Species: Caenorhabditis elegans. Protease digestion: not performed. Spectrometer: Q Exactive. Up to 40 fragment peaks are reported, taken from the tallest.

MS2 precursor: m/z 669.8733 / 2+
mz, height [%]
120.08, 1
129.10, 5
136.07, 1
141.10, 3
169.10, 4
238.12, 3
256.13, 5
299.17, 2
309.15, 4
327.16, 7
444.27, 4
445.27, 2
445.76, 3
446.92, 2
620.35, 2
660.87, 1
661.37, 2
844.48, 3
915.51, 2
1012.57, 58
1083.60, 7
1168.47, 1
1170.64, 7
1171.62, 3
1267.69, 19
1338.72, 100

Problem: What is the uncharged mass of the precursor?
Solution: The m/z less the proton mass (1.00728), all multiplied by 2, is 1337.732 Da.

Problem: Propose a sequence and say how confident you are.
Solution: APSAPAGLEEKLR
Confidence: confident, 99%
Runners-up: none

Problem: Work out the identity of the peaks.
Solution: y7 at 844.48; y8 at 915.51; y9 at 1012.57; y10 at 1083.60; y11 at 1170.64; y12 at 1267.69; b2 at 169.10; b3 at 256.13; b4 at 327.16; b3-H2O at 238.12; b4-H2O at 309.15; a2 at 141.10; a4 at 299.17; precursor-H2O++ at 660.87; precursor at 1338.72

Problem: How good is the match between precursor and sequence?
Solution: The theoretical m/z is 669.8724, which gives an error of +1.3 ppm.

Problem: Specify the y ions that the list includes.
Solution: y7, y8, y9, y10, y11 and y12.

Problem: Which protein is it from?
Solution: Neuropeptide-like peptides nlp-40 (nlp-40, Q9N4D8), residues 18 to 30.

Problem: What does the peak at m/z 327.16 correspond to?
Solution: It is b4 at m/z 327.16: the first 4 residues (APSA), charge 1+.